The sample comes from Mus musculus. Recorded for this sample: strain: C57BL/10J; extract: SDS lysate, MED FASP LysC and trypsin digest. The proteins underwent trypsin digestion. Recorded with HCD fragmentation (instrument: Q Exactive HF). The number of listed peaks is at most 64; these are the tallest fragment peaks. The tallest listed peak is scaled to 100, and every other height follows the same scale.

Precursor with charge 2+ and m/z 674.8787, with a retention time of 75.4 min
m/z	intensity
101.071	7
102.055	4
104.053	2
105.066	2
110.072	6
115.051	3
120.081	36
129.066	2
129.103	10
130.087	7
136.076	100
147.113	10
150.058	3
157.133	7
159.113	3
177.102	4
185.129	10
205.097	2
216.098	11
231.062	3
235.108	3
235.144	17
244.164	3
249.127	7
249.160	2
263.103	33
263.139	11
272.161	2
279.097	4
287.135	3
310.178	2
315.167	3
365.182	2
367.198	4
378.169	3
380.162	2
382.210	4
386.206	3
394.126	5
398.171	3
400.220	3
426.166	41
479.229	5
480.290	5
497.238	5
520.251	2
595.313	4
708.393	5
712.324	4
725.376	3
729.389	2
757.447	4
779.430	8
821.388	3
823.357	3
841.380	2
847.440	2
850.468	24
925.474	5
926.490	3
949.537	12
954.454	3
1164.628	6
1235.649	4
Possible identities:
  IASQVAALDLGYK (confident, 99%)
Theoretical neutral mass: 1347.7398 Da
Matched intensity: 49%
Precursor neutral mass: 1347.743 Da
Residues whose order the peaks leave open: I1-A2, D9-L10
Fragment assignments:
101.071	7	imm. Q
102.055	4	none
104.053	2	none
105.066	2	none
110.072	6	none
115.051	3	none
120.081	36	none
129.066	2	none
129.103	10	y1-H2O
130.087	7	y1-NH3
136.076	100	imm. Y
147.113	10	y1
150.058	3	none
157.133	7	a2
159.113	3	none
177.102	4	none
185.129	10	b2
205.097	2	none
216.098	11	int SQ
231.062	3	none
235.108	3	none
235.144	17	none
244.164	3	a3
249.127	7	none
249.160	2	none
263.103	33	none
263.139	11	none
272.161	2	b3
279.097	4	none
287.135	3	int ASQ
310.178	2	y2
315.167	3	int SQV
365.182	2	none
367.198	4	y3
378.169	3	none
380.162	2	none
382.210	4	b4-H2O
386.206	3	int ASQV
394.126	5	none
398.171	3	none
400.220	3	b4
426.166	41	none
479.229	5	none
480.290	5	none
497.238	5	none
520.251	2	none
595.313	4	y5
708.393	5	y6
712.324	4	none
725.376	3	none
729.389	2	none
757.447	4	none
779.430	8	y7
821.388	3	none
823.357	3	none
841.380	2	none
847.440	2	none
850.468	24	y8
925.474	5	none
926.490	3	none
949.537	12	y9
954.454	3	none
1164.628	6	y11
1235.649	4	none